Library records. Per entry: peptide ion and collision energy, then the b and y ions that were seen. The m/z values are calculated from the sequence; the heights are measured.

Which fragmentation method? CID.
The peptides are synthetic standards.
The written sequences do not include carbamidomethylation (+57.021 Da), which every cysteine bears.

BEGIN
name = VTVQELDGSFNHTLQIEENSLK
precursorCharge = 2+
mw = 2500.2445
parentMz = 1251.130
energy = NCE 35
• 461.272,11.0 "y4"
• 557.293,6.0 "b5"
• 590.314,12.0 "y5"
• 670.377,6.0 "b6"
• 714.841,1.0 "b13^2"
• 719.357,34.0 "y6"
• 785.404,26.0 "b7"
• 786.904,7.0 "y13^2"
• 830.420,2.0 "y14^2"
• 832.441,27.0 "y7"
• 835.413,3.0 "b15^2"
• 842.425,5.0 "b8"
• 858.931,11.0 "y15^2"
• 891.955,2.0 "b16^2"
• 916.445,4.0 "y16^2"
• 929.457,4.0 "b9"
• 956.476,3.0 "b17^2"
• 960.500,31.0 "y8"
• 972.987,10.0 "y17^2"
• 1020.997,4.0 "b18^2"
• 1037.508,7.0 "y18^2"
• 1073.584,36.0 "y9"
• 1076.526,3.0 "b10"
• 1078.019,3.0 "b19^2"
• 1101.537,7.0 "y19^2"
• 1121.535,11.0 "b20^2"
• 1151.072,13.0 "y20^2"
• 1174.631,47.0 "y10"
• 1178.077,4.0 "b21^2"
• 1190.569,7.0 "b11"
• 1201.595,7.0 "y21^2"
• 1311.690,33.0 "y11"
• 1327.628,24.0 "b12"
• 1425.733,26.0 "y12"
• 1428.675,23.0 "b13"
• 1541.759,25.0 "b14"
• 1572.802,25.0 "y13"
• 1659.834,10.0 "y14"
• 1669.818,25.0 "b15"
• 1716.855,100.0 "y15"
• 1782.902,30.0 "b16"
• 1831.882,21.0 "y16"
• 1911.945,16.0 "b17"
• 1944.966,8.0 "y17"
END

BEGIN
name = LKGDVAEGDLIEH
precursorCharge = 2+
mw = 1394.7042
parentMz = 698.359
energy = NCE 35
• 242.186,12.0 "b2"
• 285.119,16.0 "y2"
• 299.208,2.0 "b3"
• 342.172,3.0 "y6^2"
• 357.195,3.0 "b7^2"
• 385.706,7.0 "b8^2"
• 398.203,9.0 "y3"
• 414.235,14.0 "b4"
• 442.211,3.0 "y8^2"
• 443.219,1.0 "b9^2"
• 491.746,4.0 "y9^2"
• 499.761,8.0 "b10^2"
• 511.287,31.0 "y4"
• 513.303,24.0 "b5"
• 549.259,4.0 "y10^2"
• 556.303,7.0 "b11^2"
• 577.770,8.0 "y11^2"
• 584.340,22.0 "b6"
• 620.825,19.0 "b12^2"
• 626.314,18.0 "y5"
• 641.817,51.0 "y12^2"
• 683.336,63.0 "y6"
• 713.383,16.0 "b7"
• 770.404,11.0 "b8"
• 812.378,33.0 "y7"
• 883.416,79.0 "y8"
• 885.431,36.0 "b9"
• 982.484,30.0 "y9"
• 998.515,15.0 "b10"
• 1097.511,10.0 "y10"
• 1111.599,45.0 "b11"
• 1154.532,100.0 "y11"
• 1240.642,95.0 "b12"
END

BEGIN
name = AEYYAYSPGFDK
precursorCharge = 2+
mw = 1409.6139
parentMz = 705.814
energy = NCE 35
• 201.087,2.0 "b2"
• 262.140,5.0 "y2"
• 364.150,20.0 "b3"
• 407.193,2.0 "y7^2"
• 409.208,3.0 "y3"
• 442.711,3.0 "y8^2"
• 466.230,3.0 "y4"
• 524.243,2.0 "y9^2"
• 527.214,18.0 "b4"
• 563.282,64.0 "y5"
• 598.251,42.0 "b5"
• 605.774,47.0 "y10^2"
• 650.314,86.0 "y6"
• 670.296,9.0 "y11^2"
• 761.314,55.0 "b6"
• 813.378,100.0 "y7"
• 848.346,37.0 "b7"
• 884.415,71.0 "y8"
• 945.399,2.0 "b8"
• 1002.420,6.0 "b9"
• 1047.478,44.0 "y9"
• 1149.489,12.0 "b10"
• 1210.542,22.0 "y10"
• 1264.516,10.0 "b11"
END

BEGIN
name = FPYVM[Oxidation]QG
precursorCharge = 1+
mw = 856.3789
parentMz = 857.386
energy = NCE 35
• 351.133,45.0 "y3"
• 408.192,24.0 "b3"
• 450.202,25.0 "y4"
• 507.260,81.0 "b4"
• 613.265,20.0 "y5"
• 654.296,97.0 "b5"
• 710.318,38.0 "y6"
• 782.354,100.0 "b6"
END

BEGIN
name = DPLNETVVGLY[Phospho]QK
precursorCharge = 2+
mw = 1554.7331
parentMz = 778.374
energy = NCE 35
• 275.171,2.0 "y2"
• 326.171,6.0 "b3"
• 440.214,6.0 "b4"
• 518.201,37.0 "y3"
• 569.257,13.0 "b5"
• 615.792,1.0 "y10^2"
• 631.285,8.0 "y4"
• 670.304,10.0 "b6"
• 672.334,6.0 "y11^2"
• 688.307,100.0 "y5"
• 720.860,12.0 "y12^2"
• 769.373,39.0 "b7"
• 787.375,41.0 "y6"
• 868.441,48.0 "b8"
• 886.443,17.0 "y7"
• 925.463,5.0 "b9"
• 987.491,27.0 "y8"
• 1038.547,19.0 "b10"
• 1116.534,10.0 "y9"
• 1230.577,20.0 "y10"
• 1281.576,4.0 "b11"
• 1343.661,2.0 "y11"
• 1409.635,2.0 "b12"
END

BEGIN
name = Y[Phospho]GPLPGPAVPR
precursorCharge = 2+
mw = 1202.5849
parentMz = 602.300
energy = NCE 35
• 272.172,15.0 "y2"
• 347.206,1.0 "y7^2"
• 371.240,2.0 "y3"
• 398.111,11.0 "b3"
• 452.274,4.0 "y9^2"
• 511.195,25.0 "b4"
• 539.330,2.0 "y5"
• 596.352,2.0 "y6"
• 665.269,2.0 "b6"
• 693.404,100.0 "y7"
• 833.359,2.0 "b8"
• 932.428,24.0 "b9"
END

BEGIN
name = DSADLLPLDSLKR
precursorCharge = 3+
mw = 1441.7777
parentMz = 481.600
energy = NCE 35
• 175.119,6.0 "y1"
• 203.066,9.0 "b2"
• 274.103,2.0 "b3"
• 389.130,5.0 "b4"
• 414.751,34.0 "y7^2"
• 471.293,36.0 "y8^2"
• 502.214,5.0 "b5"
• 503.330,1.0 "y4"
• 527.835,40.0 "y9^2"
• 585.348,46.0 "y10^2"
• 615.298,2.0 "b6"
• 620.867,100.0 "y11^2"
• 664.383,1.0 "y12^2"
• 828.494,2.0 "y7"
END

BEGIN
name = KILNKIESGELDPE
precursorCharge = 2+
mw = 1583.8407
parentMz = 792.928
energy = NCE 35
• 245.113,23.0 "y2"
• 355.270,1.0 "b3"
• 360.140,5.0 "y3"
• 556.819,3.0 "b10^2"
• 597.408,5.0 "b5"
• 613.361,5.0 "b11^2"
• 659.288,1.0 "y6"
• 670.875,76.0 "b12^2"
• 672.338,2.0 "y12^2"
• 710.492,6.0 "b6"
• 719.401,3.0 "b13^2"
• 728.880,3.0 "y13^2"
• 746.320,5.0 "y7"
• 839.535,9.0 "b7"
• 875.363,3.0 "y8"
• 926.567,4.0 "b8"
• 983.588,1.0 "b9"
• 988.447,2.0 "y9"
• 1112.631,8.0 "b10"
• 1116.542,1.0 "y10"
• 1225.715,15.0 "b11"
• 1230.585,2.0 "y11"
• 1340.742,100.0 "b12"
• 1343.669,5.0 "y12"
• 1456.753,2.0 "y13"
END